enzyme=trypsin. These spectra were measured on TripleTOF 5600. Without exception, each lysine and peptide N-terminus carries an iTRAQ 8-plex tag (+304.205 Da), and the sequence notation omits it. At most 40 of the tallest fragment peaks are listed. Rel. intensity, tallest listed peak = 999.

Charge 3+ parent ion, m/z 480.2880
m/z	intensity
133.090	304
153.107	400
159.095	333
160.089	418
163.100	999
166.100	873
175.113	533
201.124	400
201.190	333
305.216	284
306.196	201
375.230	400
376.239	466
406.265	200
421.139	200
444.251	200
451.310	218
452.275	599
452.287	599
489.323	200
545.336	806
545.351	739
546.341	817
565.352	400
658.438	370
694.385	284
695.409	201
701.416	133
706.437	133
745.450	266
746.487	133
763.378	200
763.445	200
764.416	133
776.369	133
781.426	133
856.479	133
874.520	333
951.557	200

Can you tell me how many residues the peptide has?
10 amino acid residues.

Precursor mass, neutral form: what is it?
It is 1437.842 Da, since (m/z − 1.00728) × 3 gives that value.

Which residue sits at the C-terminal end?
Arginine (R)

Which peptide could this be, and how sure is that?
1) FLESIGLVTR	0.99

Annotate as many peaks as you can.
375.230 y3 | 545.336 y5 | 658.438 y6 | 745.450 y7 | 452.287 b1 | 565.352 b2 | 781.426 b4 | 951.557 b6 | 856.479 y8-H2O

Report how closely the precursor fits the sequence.
That is an error of -5.3 ppm, since the calculated m/z is 480.2905.

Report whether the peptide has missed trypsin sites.
It has none.